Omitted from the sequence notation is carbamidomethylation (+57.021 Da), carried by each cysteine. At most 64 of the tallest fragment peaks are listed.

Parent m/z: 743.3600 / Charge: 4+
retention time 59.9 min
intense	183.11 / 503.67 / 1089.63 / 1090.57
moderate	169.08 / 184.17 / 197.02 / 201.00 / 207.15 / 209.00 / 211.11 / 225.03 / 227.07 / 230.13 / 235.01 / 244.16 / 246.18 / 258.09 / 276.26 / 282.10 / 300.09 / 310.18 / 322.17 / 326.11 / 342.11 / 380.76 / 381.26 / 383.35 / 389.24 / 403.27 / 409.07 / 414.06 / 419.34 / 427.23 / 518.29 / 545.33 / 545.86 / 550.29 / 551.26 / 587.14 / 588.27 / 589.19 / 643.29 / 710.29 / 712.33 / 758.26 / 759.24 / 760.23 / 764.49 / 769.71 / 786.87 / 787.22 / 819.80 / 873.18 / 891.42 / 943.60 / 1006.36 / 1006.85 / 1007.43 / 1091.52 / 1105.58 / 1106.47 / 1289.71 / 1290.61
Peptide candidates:
1) VPLAHPEDMDPSDNYAEPIDTIFKQK: strong, 90%
Backbone bonds with an ion: 10 of 25
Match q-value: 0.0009
From protein: Rho GTPase-activating protein 5 (ARHGAP5, Q13017)
Location: 1077-1102
Measured neutral mass: 2969.411 Da
Annotation:
1089.63	y(9)
1090.57	y(9) M+1
1105.58	b(10)
550.29	y(4)
282.10	a(3)
381.26	b(4)
545.33	y(9) 2+
403.27	y(3)
1106.47	b(10) M+1
518.29	b(5)
1289.71	y(11)
197.02	b(2)
310.18	b(3)
1290.61	y(11) M+1
169.08	a(2)
551.26	y(4) M+1
764.49	y(6)

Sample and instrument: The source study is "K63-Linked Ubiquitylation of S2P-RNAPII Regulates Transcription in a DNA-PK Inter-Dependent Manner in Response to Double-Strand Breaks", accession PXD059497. The specimen is from Homo sapiens. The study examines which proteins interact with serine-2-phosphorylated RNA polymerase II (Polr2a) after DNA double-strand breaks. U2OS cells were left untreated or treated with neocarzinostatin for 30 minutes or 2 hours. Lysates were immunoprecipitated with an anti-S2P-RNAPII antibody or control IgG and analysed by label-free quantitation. Sample conditions: strain: U2OS; material: cell lysate immunoprecipitate; treatment: neocarzinostatin; time: 2 h; antibody: control IgG; extract: immunoprecipitation, on-bead digestion. Digestion: trypsin. The instrument in this experiment was Orbitrap Fusion Lumos; ions were fragmented by HCD. Fragment masses are of low resolution, good to about 0.5 m/z.